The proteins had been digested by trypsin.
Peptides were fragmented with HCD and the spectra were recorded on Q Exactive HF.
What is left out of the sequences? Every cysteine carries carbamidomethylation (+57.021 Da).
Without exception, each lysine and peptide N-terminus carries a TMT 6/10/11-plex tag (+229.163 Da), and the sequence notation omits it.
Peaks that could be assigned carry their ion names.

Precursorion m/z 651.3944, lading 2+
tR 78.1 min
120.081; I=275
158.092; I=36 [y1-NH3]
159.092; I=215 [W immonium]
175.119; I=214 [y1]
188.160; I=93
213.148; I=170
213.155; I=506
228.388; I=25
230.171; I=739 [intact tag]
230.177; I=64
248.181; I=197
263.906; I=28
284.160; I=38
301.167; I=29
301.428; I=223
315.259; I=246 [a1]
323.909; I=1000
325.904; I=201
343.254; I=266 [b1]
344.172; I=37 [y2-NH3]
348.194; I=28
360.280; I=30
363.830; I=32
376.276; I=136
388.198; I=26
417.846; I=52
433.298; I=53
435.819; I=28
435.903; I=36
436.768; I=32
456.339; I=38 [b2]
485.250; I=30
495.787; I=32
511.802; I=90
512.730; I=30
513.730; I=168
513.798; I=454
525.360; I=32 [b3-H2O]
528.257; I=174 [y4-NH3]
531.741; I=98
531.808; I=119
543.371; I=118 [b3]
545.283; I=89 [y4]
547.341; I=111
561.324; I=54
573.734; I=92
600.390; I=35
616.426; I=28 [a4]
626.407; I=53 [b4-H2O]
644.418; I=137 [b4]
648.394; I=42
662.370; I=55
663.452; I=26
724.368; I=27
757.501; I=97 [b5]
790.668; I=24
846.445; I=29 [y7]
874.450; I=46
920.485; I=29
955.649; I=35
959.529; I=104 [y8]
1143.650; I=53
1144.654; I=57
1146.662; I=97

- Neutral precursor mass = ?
  By the relation M = (m/z − 1.00728) × 2, M is 1300.774 Da.

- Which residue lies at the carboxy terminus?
  R (arginine).

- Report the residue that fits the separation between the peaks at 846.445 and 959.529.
  With a residue mass of 113.084, leucine or isoleucine (L/I) matches the gap of 113.084.

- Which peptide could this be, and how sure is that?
  IISTLPSWR
ID confidence: 0.99
Close rivals: none close

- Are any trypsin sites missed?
  Zero missed sites.

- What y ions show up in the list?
  y1, y4, y7 and y8.

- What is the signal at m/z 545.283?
  Ion: y4. m/z: 545.283. Corresponds to the last 4 residues (PSWR), charge 1+.